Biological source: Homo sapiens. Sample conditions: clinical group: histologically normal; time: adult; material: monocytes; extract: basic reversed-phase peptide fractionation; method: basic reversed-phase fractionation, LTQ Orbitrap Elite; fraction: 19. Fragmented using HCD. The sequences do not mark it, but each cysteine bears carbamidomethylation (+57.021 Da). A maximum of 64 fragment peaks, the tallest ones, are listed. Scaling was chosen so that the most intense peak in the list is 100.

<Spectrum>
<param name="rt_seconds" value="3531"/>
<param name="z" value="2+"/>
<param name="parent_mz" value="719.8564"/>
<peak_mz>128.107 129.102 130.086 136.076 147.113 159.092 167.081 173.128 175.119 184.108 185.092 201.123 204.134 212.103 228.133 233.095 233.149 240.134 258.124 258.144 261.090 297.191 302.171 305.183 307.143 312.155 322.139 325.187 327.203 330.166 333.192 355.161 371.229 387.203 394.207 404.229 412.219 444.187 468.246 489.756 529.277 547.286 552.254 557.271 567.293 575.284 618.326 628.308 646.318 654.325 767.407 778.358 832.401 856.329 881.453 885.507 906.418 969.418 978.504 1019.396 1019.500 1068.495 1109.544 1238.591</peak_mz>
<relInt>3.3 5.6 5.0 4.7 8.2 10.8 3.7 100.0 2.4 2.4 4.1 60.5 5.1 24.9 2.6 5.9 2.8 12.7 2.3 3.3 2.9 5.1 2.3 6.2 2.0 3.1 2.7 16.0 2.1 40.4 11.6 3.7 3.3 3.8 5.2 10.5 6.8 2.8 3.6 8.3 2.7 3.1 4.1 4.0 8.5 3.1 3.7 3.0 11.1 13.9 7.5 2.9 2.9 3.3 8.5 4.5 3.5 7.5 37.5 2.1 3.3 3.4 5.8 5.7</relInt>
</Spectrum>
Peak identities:
129.10 → y1-H2O
130.09 → y1-NH3
136.08 → imm. Y
147.11 → y1
159.09 → imm. W
173.13 → a2
184.11 → PN-CO internal
201.12 → b2
212.10 → PN internal
228.13 → NI internal
233.10 → EM-CO internal
258.12 → AW internal
261.09 → EM internal
302.17 → a3
312.16 → b3-H2O
322.14 → SYA internal
325.19 → PNI internal
330.17 → b3
333.19 → y2
387.20 → y3-NH3
404.23 → y3
412.22 → PNIS internal
489.76 → y8++
567.29 → y4
575.28 → PNISY internal
646.32 → PNISYA internal
654.33 → y5
767.41 → y6
881.45 → y7
978.50 → y8
1109.54 → y9
1238.59 → y10
Best candidate: SIEMPNISYAWK
Reliability: 0.99
Theoretical neutral mass: 1437.6962 Da
Intensity explained: 78%
Bonds covered: 10 of 11
Protein's organism: Homo sapiens
Neutral mass: 1437.698 Da